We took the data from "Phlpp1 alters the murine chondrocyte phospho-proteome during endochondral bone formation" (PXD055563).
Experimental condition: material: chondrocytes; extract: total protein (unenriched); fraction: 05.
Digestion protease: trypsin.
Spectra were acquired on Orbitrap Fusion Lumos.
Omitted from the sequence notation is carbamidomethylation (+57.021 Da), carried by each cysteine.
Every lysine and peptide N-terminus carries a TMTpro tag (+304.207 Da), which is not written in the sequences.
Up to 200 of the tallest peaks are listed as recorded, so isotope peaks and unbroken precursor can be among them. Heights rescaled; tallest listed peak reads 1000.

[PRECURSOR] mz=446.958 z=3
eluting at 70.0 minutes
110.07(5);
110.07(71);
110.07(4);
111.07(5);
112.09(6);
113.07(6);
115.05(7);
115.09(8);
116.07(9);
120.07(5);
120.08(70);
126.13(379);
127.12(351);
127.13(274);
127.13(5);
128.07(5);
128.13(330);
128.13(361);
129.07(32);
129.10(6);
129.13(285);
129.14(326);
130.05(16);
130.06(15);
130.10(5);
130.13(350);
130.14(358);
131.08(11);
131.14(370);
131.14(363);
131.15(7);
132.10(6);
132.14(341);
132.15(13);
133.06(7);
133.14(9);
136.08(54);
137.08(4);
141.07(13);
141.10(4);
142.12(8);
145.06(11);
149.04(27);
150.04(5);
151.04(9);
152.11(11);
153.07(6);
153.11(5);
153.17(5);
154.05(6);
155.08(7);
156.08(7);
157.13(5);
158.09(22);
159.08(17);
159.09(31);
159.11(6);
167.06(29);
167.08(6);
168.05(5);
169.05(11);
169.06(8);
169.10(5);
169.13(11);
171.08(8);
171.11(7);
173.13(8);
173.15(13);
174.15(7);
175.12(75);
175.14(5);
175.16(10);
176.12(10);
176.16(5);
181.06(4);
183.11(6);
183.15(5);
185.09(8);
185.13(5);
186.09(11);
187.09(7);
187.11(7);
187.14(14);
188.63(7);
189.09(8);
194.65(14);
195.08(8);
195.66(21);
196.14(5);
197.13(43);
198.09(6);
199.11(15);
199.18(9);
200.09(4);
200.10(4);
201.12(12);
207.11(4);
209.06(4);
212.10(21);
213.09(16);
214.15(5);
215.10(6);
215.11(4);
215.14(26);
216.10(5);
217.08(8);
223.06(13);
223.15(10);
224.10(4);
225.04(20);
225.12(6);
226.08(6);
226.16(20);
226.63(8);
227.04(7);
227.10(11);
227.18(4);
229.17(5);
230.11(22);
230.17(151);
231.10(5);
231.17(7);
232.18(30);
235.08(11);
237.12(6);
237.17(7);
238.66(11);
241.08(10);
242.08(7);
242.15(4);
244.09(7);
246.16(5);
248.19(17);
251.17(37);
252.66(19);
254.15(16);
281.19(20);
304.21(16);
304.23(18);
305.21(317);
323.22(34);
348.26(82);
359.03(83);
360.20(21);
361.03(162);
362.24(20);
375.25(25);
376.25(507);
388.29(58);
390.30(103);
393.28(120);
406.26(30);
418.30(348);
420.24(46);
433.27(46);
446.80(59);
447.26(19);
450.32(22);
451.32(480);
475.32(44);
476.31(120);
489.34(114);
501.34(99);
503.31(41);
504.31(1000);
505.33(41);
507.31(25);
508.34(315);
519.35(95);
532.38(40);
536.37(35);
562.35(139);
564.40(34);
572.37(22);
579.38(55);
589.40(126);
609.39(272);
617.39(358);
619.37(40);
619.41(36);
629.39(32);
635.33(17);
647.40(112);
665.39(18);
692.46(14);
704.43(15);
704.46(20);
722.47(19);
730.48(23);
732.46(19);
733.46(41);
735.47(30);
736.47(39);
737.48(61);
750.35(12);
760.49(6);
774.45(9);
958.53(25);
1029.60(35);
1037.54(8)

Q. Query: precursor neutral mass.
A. A neutral mass of 1337.852 Da follows from (m/z − 1.00728) × 3.

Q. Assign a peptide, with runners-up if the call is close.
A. AQILTGK
Match confidence: 98%

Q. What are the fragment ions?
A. [(504.31, "b2"), (376.25, "b1"), (451.32, "y1"), (126.13, "reporter ion"), (131.14, "reporter ion"), (131.14, "reporter ion"), (128.13, "reporter ion"), (130.14, "reporter ion"), (617.39, "b3"), (127.12, "reporter ion"), (130.13, "reporter ion"), (132.14, "reporter ion"), (128.13, "reporter ion"), (129.14, "reporter ion"), (305.21, "intact tag"), (508.34, "y2"), (129.13, "reporter ion"), (127.13, "reporter ion"), (609.39, "y3"), (589.40, "a3"), (476.31, "a2"), (348.26, "a1"), (197.13, "int(LT-H2O)"), (215.14, "int(LT)"), (730.48, "b4"), (704.46, "y4-H2O"), (226.16, "y1^2"), (722.47, "y4"), (159.08, "int(TG)"), (187.14, "int(LT-CO)"), (132.15, "reporter ion"), (141.07, "int(TG-H2O)"), (131.08, "int(TG-CO)"), (133.14, "reporter ion"), (199.18, "int(IL-CO)"), (131.15, "reporter ion"), (214.15, "int(QI-CO)"), (127.13, "reporter ion"), (227.18, "int(IL)"), (242.15, "int(QI)")]